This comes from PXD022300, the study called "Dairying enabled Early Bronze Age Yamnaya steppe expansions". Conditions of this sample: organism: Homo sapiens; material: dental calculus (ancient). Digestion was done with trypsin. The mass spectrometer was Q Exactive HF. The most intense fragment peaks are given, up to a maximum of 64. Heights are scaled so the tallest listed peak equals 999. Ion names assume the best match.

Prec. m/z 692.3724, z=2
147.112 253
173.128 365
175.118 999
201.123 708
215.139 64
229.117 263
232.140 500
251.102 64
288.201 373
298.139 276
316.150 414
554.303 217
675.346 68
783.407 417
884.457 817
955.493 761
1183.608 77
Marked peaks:
* 175.118 = y1
* 288.201 = y2
* 554.303 = y4
* 783.407 = y7
* 884.457 = y8
* 955.493 = y9
* 1183.608 = y11
* 201.123 = b2
* 316.150 = b3
* 298.139 = b3-H2O
* 173.128 = a2
* 229.117 = DL internal
Best match: VTDLATGTAHEIR
Confidence in the match: fairly confident, 90%
PTMs: none | Explained intensity: 86% | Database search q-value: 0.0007 | Precursor neutral mass: 1382.730 Da | Order not shown by the fragments: V1-T2, G7-A9, H10-E11